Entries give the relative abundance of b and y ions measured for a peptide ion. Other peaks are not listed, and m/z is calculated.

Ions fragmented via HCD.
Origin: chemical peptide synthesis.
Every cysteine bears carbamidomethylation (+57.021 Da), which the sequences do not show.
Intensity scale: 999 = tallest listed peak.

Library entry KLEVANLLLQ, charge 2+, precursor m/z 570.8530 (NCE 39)
[147.076,280] <y1>
[242.186,50] <b2>
[260.160,116] <y2>
[271.171,36] <b5^2>
[328.192,49] <b6^2>
[371.229,70] <b3>
[384.734,63] <b7^2>
[470.297,91] <b4>
[541.334,128] <b5>
[655.377,633] <b6>
[768.461,999] <b7>
[881.545,521] <b8>
[994.630,66] <b9>

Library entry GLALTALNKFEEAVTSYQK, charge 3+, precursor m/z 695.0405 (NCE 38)
[147.113,184] <y1>
[171.113,995] <b2>
[242.150,999] <b3>
[275.171,182] <y2>
[355.234,56] <b4>
[438.235,224] <y3>
[456.282,61] <b5>
[525.267,264] <y4>
[527.319,41] <b6>
[626.314,520] <y5>
[644.351,42] <b12^2>
[665.338,71] <y11^2>
[722.359,40] <y12^2>
[725.383,163] <y6>
[754.446,21] <b8>
[778.901,30] <y13^2>
[796.420,153] <y7>
[814.420,84] <y14^2>
[864.944,72] <y15^2>
[921.486,26] <y16^2>
[925.463,131] <y8>
[957.004,18] <y17^2>
[1029.609,27] <b10>
[1054.505,185] <y9>
[1201.573,231] <y10>
[1329.668,51] <y11>
[1443.711,47] <y12>

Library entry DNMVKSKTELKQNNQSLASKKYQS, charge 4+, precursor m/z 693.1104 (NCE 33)
[106.050,131] <y1>
[230.077,999] <b2>
[234.108,90] <y2>
[361.118,484] <b3>
[370.701,104] <y6^2>
[397.172,72] <y3>
[406.219,181] <y7^2>
[460.186,155] <b4>
[462.761,136] <y8^2>
[506.264,84] <b13^3>
[506.277,84] <y9^2>
[525.267,200] <y4>
[544.279,99] <b14^3>
[579.648,137] <y15^3>
[586.965,107] <b15^3>
[615.976,157] <b16^3>
[627.328,153] <y11^2>
[637.842,154] <b11^2>
[653.362,158] <y5>
[675.313,169] <b6>
[684.349,445] <y12^2>
[701.872,86] <b12^2>
[728.054,124] <y19^3>
[740.394,555] <y6>
[748.379,201] <y13^2>
[770.752,277] <y20^3>
[803.408,108] <b7>
[803.775,186] <y21^3>
[811.431,574] <y7>
[812.426,397] <y14^2>
[815.914,214] <b14^2>
[847.455,160] <y22^3>
[868.968,80] <y15^2>
[923.460,163] <b16^2>
[924.515,230] <y8>
[1011.547,232] <y9>

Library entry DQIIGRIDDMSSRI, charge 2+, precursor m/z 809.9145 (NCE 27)
[132.102,59] <y1>
[244.093,125] <b2>
[357.177,93] <b3>
[593.308,537] <y5>
[708.334,195] <y6>
[744.367,414] <b13^2>
[752.401,999] <y13^2>
[911.495,154] <b8>
[1026.521,349] <b9>

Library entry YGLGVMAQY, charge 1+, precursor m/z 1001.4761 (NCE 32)
[182.081,97] <y1>
[221.092,385] <b2>
[310.140,553] <y2>
[334.176,343] <b3>
[381.177,195] <y3>
[391.198,999] <b4>
[490.266,536] <b5>
[512.217,130] <y4>
[621.307,180] <b6>
[692.344,127] <b7>
[781.391,10] <y7>
[820.402,53] <b8>
[838.413,14] <y8>

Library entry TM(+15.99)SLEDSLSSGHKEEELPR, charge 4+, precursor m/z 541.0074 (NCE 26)
[175.119,5] <y1>
[249.090,80] <b2>
[272.172,29] <y2>
[336.122,27] <b3>
[346.517,6] <y8^3>
[385.256,27] <y3>
[394.535,28] <y10^3>
[423.546,136] <y11^3>
[449.206,30] <b4>
[450.743,16] <y7^2>
[461.241,48] <y12^3>
[490.251,53] <y13^3>
[514.298,21] <y4>
[519.272,43] <y8^2>
[528.594,31] <y14^3>
[547.783,112] <y9^2>
[571.608,42] <y15^3>
[578.249,31] <b5>
[591.299,259] <y10^2>
[609.302,51] <y16^3>
[634.815,999] <y11^2>
[638.313,223] <y17^3>
[643.341,18] <y5>
[687.325,35] <y18^3>
[691.357,126] <y12^2>
[693.276,73] <b6>
[734.873,60] <y13^2>
[772.384,22] <y6>
[780.308,118] <b7>
[792.387,84] <y14^2>
[856.908,153] <y15^2>
[893.392,9] <b8>
[900.479,26] <y7>

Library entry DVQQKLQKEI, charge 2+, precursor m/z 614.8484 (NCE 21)
[132.102,13] <y1>
[215.103,77] <b2>
[261.145,54] <y2>
[343.161,70] <b3>
[389.239,136] <y3>
[471.220,43] <b4>
[484.780,61] <b8^2>
[507.801,207] <y8^2>
[517.298,45] <y4>
[549.301,999] <b9^2>
[557.335,202] <y9^2>
[599.315,35] <b5>
[630.382,69] <y5>
[712.399,67] <b6>
[758.477,46] <y6>
[840.457,133] <b7>
[886.536,68] <y7>
[968.552,93] <b8>
[1014.594,36] <y8>

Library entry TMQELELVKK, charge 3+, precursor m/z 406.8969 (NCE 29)
[147.113,999] <y1>
[233.095,230] <b2>
[275.208,728] <y2>
[361.154,59] <b3>
[374.276,421] <y3>
[429.768,45] <y7^2>
[487.360,607] <y4>
[490.197,187] <b4>
[493.798,131] <y8^2>
[559.318,209] <y9^2>
[616.403,450] <y5>
[729.487,333] <y6>
[858.529,296] <y7>

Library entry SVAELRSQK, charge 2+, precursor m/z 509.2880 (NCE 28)
[147.113,155] <y1>
[187.108,380] <b2>
[258.145,131] <b3>
[275.171,16] <y2>
[316.198,13] <y5^2>
[362.203,34] <y3>
[380.719,27] <y6^2>
[387.187,45] <b4>
[416.238,448] <y7^2>
[465.772,77] <y8^2>
[518.305,68] <y4>
[631.389,191] <y5>
[656.373,39] <b6>
[743.405,47] <b7>
[760.431,234] <y6>
[831.468,999] <y7>
[871.463,125] <b8>